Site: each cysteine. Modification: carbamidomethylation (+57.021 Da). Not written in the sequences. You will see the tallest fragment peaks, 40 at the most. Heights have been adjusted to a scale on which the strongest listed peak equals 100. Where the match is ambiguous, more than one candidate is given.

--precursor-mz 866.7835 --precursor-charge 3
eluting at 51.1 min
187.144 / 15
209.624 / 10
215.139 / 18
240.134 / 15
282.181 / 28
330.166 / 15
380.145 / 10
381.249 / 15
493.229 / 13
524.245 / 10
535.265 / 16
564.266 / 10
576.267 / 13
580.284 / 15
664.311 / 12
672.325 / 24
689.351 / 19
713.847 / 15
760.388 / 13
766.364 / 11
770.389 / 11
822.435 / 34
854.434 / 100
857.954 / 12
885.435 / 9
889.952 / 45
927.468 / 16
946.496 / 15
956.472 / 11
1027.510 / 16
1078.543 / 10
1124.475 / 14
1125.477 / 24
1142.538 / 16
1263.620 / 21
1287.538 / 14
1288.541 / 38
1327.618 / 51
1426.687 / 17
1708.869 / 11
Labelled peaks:
- y5, 535.265
- y6 +H, 672.325
- y8 +NV, 885.435
- y9 +A, 956.472
- y10 +A, 1027.510
- y11 +D, 1142.538
- y13 +GQ, 1327.618
- y13(2+), 664.311
- y14 +V, 1426.687
- y14(2+), 713.847
- y15(2+) +L, 770.389
- y17(2+) +PA, 854.434
- y18(2+) +A, 889.952
- y19(2+) +L, 946.496
- y21(2+) +TY, 1078.543
- b2 +LT, 215.139
- y13-64, 1263.620
- y17-64(2+), 822.435
- y18-64(2+), 857.954
- b6-18, 689.351
- a2, 187.144
- int(APA), 240.134
- int(LAP), 282.181
- int(TID), 330.166
- int(DTY), 380.145
- int(PALV), 381.249
- int(IDTY), 493.229
Likeliest peptide: LTIDTYLAPALVGQDAANVHAAM[+15.9949]AR (99%)
Modifications: oxidation on M23
Precursor mass error: +0.6 ppm
Matched intensity: 75%
Bonds covered: 14 of 24
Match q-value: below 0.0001
Measured neutral mass: 2597.329 Da
Likely also present: VSAWYDNEWGFSNR [z=2] - y5 580.284, y6 766.364, y9 1124.475, y10 1287.538

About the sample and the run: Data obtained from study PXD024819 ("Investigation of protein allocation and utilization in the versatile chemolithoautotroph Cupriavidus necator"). The sample was obtained from Cupriavidus necator H16. Conditions of this sample: strain: H16 (DSM 428); genome: GCA_000009285.2; material: whole cells; setting: chemostat steady state; medium: minimal medium, ammonium limitation (fructose carbon source); dilution rate: 0.25 per hour. Proteins were digested with trypsin. Tandem mass spectra were obtained on Q Exactive HF by means of HCD fragmentation.